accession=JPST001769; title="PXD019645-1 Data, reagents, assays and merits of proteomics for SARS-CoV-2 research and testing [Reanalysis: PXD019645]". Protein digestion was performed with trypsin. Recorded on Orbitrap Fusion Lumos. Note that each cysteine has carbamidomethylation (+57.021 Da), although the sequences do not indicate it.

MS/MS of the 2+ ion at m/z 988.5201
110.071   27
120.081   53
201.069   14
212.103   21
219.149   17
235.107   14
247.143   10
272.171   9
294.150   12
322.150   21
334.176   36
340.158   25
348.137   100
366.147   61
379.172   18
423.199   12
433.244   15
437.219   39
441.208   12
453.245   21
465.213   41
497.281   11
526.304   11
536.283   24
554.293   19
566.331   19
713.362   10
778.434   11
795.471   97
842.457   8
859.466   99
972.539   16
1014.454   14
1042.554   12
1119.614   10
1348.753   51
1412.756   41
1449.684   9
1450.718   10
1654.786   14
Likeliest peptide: MSFVVPNQTLPQLNIM(ox)K
Estimated confidence: highly likely, 90%
Formula: C88H146N22O25S2
Precursor mass error: -0.7 ppm
Intensity explained: 80%
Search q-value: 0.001
Neutral mass: 1975.026 Da
Stretches of unproven order: M1-F3, P6-T9, P11-I15, M16-K17
Fragment matches: [(294.150, "y2 +M(ox)K"), (859.466, "y7"), (972.539, "y8 +L"), (1412.756, "y12"), (366.147, "b3 +MSF"), (465.213, "b4 +V"), (795.471, "y7-CH4SO"), (842.457, "y7-NH3"), (1348.753, "y12-CH4SO"), (201.069, "b2-H2O"), (348.137, "b3-H2O"), (437.219, "a4"), (212.103, "PN internal"), (219.149, "FV-CO internal"), (235.107, "SF internal"), (247.143, "FV internal"), (334.176, "SFV internal"), (340.158, "PNQ internal"), (433.244, "SFVV internal"), (441.208, "PNQT internal"), (453.245, "PQLN internal"), (554.293, "PNQTL internal"), (566.331, "PQLNI internal"), (713.362, "PQLNIM(ox) internal"), (120.081, "imm(F)")]